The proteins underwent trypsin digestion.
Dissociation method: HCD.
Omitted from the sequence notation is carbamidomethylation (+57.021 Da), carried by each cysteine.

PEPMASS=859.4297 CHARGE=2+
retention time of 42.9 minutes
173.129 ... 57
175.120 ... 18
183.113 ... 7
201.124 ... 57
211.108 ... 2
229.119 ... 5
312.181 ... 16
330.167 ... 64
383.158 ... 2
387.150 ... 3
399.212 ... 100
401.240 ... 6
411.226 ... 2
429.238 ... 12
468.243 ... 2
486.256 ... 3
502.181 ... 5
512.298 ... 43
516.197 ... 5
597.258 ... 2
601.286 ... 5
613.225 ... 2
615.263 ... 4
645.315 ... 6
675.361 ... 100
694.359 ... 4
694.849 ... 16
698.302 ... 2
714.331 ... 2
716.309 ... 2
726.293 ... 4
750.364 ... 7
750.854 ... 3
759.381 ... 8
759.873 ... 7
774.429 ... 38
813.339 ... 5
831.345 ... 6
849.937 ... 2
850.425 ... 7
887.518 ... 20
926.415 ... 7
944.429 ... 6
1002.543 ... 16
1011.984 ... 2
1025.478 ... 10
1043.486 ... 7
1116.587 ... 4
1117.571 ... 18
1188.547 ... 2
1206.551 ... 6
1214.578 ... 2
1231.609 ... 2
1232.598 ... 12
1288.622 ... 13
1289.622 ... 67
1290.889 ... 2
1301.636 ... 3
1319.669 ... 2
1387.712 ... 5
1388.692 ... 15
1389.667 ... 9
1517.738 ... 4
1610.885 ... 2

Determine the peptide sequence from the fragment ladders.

Precursor at m/z 859.4297 and 2+, hence neutral mass 1716.845 Da.

y-ion ladder, read starting at the C-terminus, from H2O plus a proton (19.018):
y1 175.120: +156.102 = R
y2 312.181: +137.061 = H
y3 399.212: +87.031 = S
y4 512.298: +113.086 = L/I
y5 675.361: +163.063 = Y
y6 774.429: +99.068 = V
y7 887.518: +113.089 = L/I
y8 1002.543: +115.025 = D
y9 1117.571: +115.028 = a gap consistent with D
y10 1232.598: +115.027 = D
y11 1289.622: +57.024 = G
y12 1388.692: +99.070 = V
y13 1517.738: +129.046 = E
What remains between the final y ion and the whole peptide (MH+)? 200.11 = a gap (could be L/I + S, or T + V, in either order)

Starting from a proton (1.007), the b series reads from the N-terminus:
b2 201.124: +200.117 = a gap (could be L/I + S, or T + V, in either order)
b3 330.167: +129.043 = E
b4 429.238: +99.071 = V
b5 486.256: +57.018 = G
b6 601.286: +115.030 = D
b7 716.309: +115.023 = a gap consistent with D
b8 831.345: +115.036 = D
b9 944.429: +113.084 = L/I
b10 1043.486: +99.057 = V
b11 1206.551: +163.065 = Y

From these steps alone: [200.117]EVGD[115.023]DLVYLSHR. Any L could be I.

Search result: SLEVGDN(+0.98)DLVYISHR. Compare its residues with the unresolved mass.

200.117: SL, 200.116 by calculation
115.023: N(+0.98), 115.027 by calculation
The whole peptide comes to 1716.832 Da, against 1716.845 measured.

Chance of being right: 99%
Peaks accounted for: 175.120 (y1) | 312.181 (y2) | 399.212 (y3) | 512.298 (y4) | 675.361 (y5) | 774.429 (y6) | 887.518 (y7) | 1002.543 (y8) | 1117.571 (y9) | 1232.598 (y10) | 1289.622 (y11) | 645.315 (y11++) | 1388.692 (y12) | 694.849 (y12++) | 1517.738 (y13) | 759.381 (y13++) | 201.124 (b2) | 330.167 (b3) | 429.238 (b4) | 486.256 (b5) | 601.286 (b6) | 716.309 (b7) | 831.345 (b8) | 944.429 (b9) | 1043.486 (b10) | 1206.551 (b11) | 1214.578 (y10-H2O) | 750.364 (y13-H2O++) | 750.854 (y13-NH3++) | 183.113 (b2-H2O) | 411.226 (b4-H2O) | 468.243 (b5-H2O) | 698.302 (b7-H2O) | 813.339 (b8-H2O) | 926.415 (b9-H2O) | 1025.478 (b10-H2O) | 1188.547 (b11-H2O) | 1301.636 (b12-H2O) | 1389.667 (b13-NH3) | 173.129 (a2) | 401.240 (a4) | 850.425 (precursor-H2O++) | 211.108 (int(EV-H2O)) | 229.119 (int(EV))